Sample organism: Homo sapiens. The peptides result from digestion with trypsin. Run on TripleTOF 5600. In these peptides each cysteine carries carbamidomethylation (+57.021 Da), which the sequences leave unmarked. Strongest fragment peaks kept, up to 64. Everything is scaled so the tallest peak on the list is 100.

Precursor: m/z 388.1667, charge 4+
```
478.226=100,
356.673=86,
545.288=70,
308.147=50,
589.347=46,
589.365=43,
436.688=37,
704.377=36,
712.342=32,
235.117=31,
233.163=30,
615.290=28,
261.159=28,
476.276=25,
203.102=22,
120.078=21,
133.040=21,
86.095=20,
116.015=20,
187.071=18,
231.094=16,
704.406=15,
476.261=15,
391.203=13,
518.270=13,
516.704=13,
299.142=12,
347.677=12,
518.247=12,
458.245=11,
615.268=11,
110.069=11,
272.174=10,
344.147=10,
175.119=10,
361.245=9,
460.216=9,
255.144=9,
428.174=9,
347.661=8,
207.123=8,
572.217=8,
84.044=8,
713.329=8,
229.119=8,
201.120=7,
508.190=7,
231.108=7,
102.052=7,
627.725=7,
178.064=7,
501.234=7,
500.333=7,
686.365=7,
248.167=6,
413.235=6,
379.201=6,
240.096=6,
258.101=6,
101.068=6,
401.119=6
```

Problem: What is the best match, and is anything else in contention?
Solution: LFQECCPHSTDR
Confidence: 99%

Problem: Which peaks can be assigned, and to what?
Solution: 175.119 = y1 | 478.226 = y4 | 615.290 = y5 | 308.147 = y5 2+ | 712.342 = y6 | 356.673 = y6 2+ | 436.688 = y7 2+ | 516.704 = y8 2+ | 261.159 = b2 | 518.270 = b4 | 460.216 = y4-H2O | 231.108 = y4-NH3 2+ | 299.142 = y5-H2O 2+ | 347.661 = y6-H2O 2+ | 428.174 = y7-NH3 2+ | 508.190 = y8-NH3 2+ | 572.217 = y9-H2O 2+ | 501.234 = b4-NH3 | 233.163 = a2 | 84.044 = Imm-E-H2O | 86.095 = Imm-L/I | 110.069 = Imm-H | 120.078 = Imm-F

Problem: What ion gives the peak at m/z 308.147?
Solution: Ion y5 2+ is the peak at m/z 308.147: the last 5 residues (HSTDR), charge 2+.

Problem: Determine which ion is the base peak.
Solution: The ion observed at m/z 478.226 is y4. It represents the last 4 residues (STDR), charge 1+.

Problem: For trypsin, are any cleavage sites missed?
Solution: Missed cleavages: none.

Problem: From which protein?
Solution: Heterogeneous nuclear ribonucleoprotein K (HNRNPK, P61978), residues 180 to 191.